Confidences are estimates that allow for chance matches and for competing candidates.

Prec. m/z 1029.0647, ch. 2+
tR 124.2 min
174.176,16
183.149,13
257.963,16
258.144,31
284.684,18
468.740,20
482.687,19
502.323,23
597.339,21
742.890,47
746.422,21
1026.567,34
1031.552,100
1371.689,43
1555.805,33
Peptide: AREYLIGLDPENLALLEK
Probability correct: 90%
Mods: none
Molecular formula: C93H153N23O29
Theoretical neutral mass: 2056.1205 Da
Source protein: Peroxisomal carnitine O-octanoyltransferase (CROT, Q9UKG9)
Position in protein: 251-268
Taxon: Homo sapiens
Ion assignments:
| m/z | ion |
|---|---|
| 502.323 | y4 |
| 746.422 | b6 |
| 1031.552 | b9 |
| 1371.689 | b12 |
| 742.890 | b13++ |
| 1555.805 | b14 |
| 258.144 | y2-H2O |

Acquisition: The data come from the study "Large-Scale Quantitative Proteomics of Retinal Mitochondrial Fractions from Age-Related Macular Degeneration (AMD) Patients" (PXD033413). The origin of the sample is Homo sapiens. Sample conditions: material: retinal pigment epithelium, organelle-enriched fraction; clinical group: early AMD (Minnesota Grading System stage 2). The proteins had been digested by trypsin. These spectra were measured on Orbitrap Fusion Lumos.